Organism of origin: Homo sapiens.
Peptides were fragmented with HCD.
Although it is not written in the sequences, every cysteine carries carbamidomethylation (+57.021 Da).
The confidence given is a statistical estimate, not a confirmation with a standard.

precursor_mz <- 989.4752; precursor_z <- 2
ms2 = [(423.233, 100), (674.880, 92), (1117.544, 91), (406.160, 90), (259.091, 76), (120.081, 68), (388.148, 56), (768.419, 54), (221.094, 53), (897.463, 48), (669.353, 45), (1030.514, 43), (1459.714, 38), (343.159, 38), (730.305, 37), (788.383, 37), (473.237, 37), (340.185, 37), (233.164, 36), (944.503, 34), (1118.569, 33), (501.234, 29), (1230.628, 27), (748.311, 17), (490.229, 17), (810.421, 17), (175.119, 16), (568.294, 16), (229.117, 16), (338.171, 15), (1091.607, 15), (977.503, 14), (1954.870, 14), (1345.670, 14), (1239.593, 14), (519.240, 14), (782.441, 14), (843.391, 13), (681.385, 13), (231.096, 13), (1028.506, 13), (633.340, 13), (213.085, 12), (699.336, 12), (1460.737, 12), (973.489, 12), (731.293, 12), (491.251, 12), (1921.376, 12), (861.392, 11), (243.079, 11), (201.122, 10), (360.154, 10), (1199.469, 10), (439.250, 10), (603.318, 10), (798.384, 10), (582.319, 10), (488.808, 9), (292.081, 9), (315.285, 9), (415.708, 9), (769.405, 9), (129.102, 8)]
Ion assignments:
ion	m/z
y2+ +MA	221.094
y7+	788.383
y9+ +GK	973.489
y10+ +G	1030.514
y11+ +S	1117.544
y12+ +I	1230.628
y13+ +D	1345.670
y14+ +N	1459.714
b2+ +EE	259.091
b3+ +F	406.160
b4+ +I	519.240
b6+ +ND	748.311
b7+ +I	861.392
b3-H2O+	388.148
b4-H2O+	501.234
b6-H2O+	730.305
b6-NH3+	731.293
b7-H2O+	843.391
a2+	231.096
int IS	201.122
int DI	229.117
int PLE	340.185
int IND	343.159
int VEM	360.154
int PLEV	439.250
int FIND	490.229
int PLEVE	568.294
int PLEVEM	699.336
Imm-F	120.081
Rank 1: EEFINDISGGKPLEVEMA
Confidence: very strong, 99%
Chemical formula: C86H136N20O31S
Calculated mass: 1976.9401 Da
Precursor mass error: -2.2 ppm
Intensity explained: 54%
From protein: Activating signal cointegrator 1 complex subunit 1 (ASCC1, Q8N9N2)
Measured neutral mass: 1976.936 Da